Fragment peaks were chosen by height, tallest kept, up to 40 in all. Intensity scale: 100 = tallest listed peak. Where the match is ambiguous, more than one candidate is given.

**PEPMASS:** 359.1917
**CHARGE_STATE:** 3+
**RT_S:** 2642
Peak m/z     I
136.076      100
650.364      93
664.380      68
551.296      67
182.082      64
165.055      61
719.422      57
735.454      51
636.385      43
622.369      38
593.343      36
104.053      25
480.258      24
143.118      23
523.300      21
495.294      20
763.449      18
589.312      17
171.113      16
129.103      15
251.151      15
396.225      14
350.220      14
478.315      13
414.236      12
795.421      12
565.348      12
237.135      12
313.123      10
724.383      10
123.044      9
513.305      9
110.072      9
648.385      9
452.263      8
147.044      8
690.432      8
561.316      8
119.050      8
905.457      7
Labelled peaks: 182.08 is y1+ | 313.12 is y2+ | 905.46 is y7+ | 171.11 is b2+ | 414.24 is b4+ | 513.31 is b5+ | 650.36 is b6+ | 763.45 is b7+ | 396.23 is b4-H2O+ | 495.29 is b5-H2O+ | 143.12 is a2+ | 622.37 is a6+ | 735.45 is a7+ | 350.22 is int(VHL) | 478.32 is int(KVHL) | 480.26 is int(DKVH) | 104.05 is immonium M | 110.07 is immonium H | 136.08 is immonium Y
Best hit: VADKVHLMY (99%)
Formula: C49H78N12O13S | Monoisotopic mass: 1074.5532 Da | Error: +0.1 ppm | Intensity explained: 53% | Bond coverage: 6 of 8 | From protein: E3 ubiquitin/ISG15 ligase TRIM25 (TRIM25, Q14258) | Precursor neutral mass: 1074.553 Da

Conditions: The origin of the sample is Homo sapiens. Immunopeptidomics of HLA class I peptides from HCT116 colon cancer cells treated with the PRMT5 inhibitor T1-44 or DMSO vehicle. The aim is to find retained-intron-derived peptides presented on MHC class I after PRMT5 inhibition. Experimental condition: strain: HCT116; material: colon cancer cells. Proteolytic digestion was not part of the sample preparation. The instrument was Orbitrap Fusion Lumos.